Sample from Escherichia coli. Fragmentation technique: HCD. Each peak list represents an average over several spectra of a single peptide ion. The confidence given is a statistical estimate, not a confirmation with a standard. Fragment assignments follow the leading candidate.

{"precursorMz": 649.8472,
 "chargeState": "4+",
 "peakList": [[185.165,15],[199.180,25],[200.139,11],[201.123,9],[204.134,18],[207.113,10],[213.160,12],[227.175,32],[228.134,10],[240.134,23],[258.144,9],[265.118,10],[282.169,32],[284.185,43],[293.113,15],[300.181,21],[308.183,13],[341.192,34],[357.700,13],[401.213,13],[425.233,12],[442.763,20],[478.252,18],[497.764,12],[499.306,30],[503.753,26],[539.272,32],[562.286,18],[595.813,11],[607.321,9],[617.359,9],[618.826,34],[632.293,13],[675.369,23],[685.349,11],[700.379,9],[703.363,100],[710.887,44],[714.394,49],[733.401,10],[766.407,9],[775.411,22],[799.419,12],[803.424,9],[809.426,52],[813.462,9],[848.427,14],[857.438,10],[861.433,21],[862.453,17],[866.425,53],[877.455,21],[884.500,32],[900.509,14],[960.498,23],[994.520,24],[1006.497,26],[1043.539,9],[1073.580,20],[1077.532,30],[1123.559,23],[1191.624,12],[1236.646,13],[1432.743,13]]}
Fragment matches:
mz,ion
199.180,internal-LL-CO
204.134,y2
227.175,internal-LL
240.134,internal-EK-H2O
258.144,internal-EK
265.118,internal-YE-CO
293.113,internal-YE
341.192,y3
478.252,y4
497.764,y8++
562.286,y9++
607.321,y20++++
618.826,y10++
675.369,y11++
700.379,b6
703.363,y6
710.887,y12++
714.394,internal-PERFLA
766.407,y13-H2O++
775.411,y13++
809.426,y20+++
813.462,b7
848.427,y14-NH3++
866.425,y7
884.500,b8
994.520,y8
1123.559,y9
1236.646,y10
Possible peptides:
1. GLPERFLAYEALLEKYPQHHGK | 0.99
Mods: none
Chemical formula: C121H182N32O32
Calculated mass: 2595.3598 Da
Intensity explained: 54%
Bond coverage: 15 of 21
Taxon: Escherichia coli
Stretches of unproven order: G1-L2, P3-F6, P17-Q18, G21-K22